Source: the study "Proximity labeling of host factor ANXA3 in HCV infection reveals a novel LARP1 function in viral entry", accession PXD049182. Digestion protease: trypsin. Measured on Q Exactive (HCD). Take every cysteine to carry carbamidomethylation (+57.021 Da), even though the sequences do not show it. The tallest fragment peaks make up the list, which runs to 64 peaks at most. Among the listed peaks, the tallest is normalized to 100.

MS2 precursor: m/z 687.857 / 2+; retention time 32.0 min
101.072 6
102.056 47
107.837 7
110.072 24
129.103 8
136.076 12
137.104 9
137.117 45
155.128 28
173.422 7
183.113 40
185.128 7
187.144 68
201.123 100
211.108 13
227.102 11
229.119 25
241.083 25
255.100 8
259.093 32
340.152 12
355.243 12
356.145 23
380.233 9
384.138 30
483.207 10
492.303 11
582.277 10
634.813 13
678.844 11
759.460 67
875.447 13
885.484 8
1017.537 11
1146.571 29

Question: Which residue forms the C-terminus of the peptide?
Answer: Lysine (K)

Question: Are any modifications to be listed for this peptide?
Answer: Yes. The peptide carries the following: a heavy SILAC label on K12.

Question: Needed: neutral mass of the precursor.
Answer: Take the m/z, subtract 1.00728, multiply what remains by 2, and you get 1373.699 Da.

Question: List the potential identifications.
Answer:
1. EVEEEPGIHSLK(+8)	secure

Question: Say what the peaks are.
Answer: a1 102.056 | H immonium 110.072 | y1-H2O 137.117 | y1 155.128 | a2 201.123 | b2-H2O 211.108 | EP internal 227.102 | b2 229.119 | EE-H2O internal 241.083 | EE internal 259.093 | b3-H2O 340.152 | y3 355.243 | EEP internal 356.145 | y7^2 380.233 | y4 492.303 | parent-H2O^2 678.844 | y7 759.460 | y9 1017.537 | y10 1146.571

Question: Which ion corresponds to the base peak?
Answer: m/z 201.123 = a2; the first 2 residues (EV), charge 1+, minus CO.